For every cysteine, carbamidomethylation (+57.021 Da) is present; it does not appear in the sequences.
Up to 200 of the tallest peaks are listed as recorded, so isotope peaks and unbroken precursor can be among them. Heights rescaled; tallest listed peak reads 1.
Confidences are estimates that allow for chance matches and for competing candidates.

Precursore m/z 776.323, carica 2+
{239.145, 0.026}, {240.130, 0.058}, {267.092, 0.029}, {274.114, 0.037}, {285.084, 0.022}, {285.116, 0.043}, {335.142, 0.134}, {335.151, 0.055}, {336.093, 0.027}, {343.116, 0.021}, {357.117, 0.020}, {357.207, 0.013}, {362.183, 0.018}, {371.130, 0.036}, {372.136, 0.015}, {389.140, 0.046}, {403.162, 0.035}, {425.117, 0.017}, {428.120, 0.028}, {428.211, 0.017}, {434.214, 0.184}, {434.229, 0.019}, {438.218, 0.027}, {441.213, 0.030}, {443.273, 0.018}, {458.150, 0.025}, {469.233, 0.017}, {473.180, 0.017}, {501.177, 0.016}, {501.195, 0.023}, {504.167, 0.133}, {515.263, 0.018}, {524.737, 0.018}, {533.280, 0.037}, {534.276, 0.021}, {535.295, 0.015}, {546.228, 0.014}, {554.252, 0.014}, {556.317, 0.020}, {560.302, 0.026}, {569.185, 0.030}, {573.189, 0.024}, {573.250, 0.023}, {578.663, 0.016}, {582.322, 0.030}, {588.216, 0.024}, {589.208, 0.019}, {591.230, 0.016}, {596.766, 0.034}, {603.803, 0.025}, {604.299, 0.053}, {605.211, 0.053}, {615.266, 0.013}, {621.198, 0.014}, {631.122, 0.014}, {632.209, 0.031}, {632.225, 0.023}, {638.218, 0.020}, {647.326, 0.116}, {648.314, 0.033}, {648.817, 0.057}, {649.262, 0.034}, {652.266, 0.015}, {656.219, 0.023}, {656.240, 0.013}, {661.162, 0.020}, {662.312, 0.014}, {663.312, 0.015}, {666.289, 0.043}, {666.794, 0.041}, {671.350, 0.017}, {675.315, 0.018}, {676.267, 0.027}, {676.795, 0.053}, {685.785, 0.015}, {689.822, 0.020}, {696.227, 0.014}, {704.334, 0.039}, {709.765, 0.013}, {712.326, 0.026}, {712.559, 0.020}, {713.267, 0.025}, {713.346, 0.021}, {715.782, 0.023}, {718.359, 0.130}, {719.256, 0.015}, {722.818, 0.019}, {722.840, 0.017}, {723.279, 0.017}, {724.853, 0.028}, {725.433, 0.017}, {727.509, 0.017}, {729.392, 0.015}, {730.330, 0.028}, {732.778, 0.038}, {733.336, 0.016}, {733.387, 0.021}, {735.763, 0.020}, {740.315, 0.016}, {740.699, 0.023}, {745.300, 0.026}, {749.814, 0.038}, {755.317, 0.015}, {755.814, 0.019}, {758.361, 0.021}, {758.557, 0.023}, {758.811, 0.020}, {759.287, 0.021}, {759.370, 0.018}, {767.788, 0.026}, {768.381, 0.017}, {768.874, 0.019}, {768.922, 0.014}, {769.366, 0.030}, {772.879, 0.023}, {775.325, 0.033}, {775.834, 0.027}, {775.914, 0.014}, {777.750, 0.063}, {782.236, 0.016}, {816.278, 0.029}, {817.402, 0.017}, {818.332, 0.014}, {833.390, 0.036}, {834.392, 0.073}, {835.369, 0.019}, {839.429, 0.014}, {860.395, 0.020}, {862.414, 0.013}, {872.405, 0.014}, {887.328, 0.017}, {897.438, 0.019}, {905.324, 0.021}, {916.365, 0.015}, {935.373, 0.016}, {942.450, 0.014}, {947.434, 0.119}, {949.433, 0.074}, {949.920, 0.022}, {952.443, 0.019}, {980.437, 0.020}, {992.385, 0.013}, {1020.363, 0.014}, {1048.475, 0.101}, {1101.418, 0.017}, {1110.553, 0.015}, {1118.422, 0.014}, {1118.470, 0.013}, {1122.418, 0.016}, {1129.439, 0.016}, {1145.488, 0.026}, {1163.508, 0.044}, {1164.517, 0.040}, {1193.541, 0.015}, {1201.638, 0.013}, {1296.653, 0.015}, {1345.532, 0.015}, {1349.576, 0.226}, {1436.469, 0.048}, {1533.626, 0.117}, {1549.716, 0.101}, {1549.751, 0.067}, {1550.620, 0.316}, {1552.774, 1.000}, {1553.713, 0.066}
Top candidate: DSWDTNDANVVCR 99%
Chemical formula: C62H94N20O25S | Matched intensity: 25% | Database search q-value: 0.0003 | Precursor neutral mass: 1550.631 Da | Specificity: one end was not made by the enzyme
Assigned peaks:
335.151 → y2
371.130 → b3-H2O
372.136 → b3-H2O iso1
389.140 → b3
434.214 → y3
504.167 → b4
524.737 → y9++
533.280 → y4
573.250 → y10-H2O++
605.211 → b5
647.326 → y5
666.289 → y11-H2O++
666.794 → y11-H2O++ iso1
718.359 → y6
719.256 → b6
816.278 → b7-H2O
833.390 → y7
905.324 → b8
947.434 → y8
1048.475 → y9
1101.418 → b10-NH3
1118.422 → b10
1145.488 → y10-H2O
1163.508 → y10
1164.517 → y10 iso1
1349.576 → y11

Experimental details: Proteolysis was carried out with trypsin.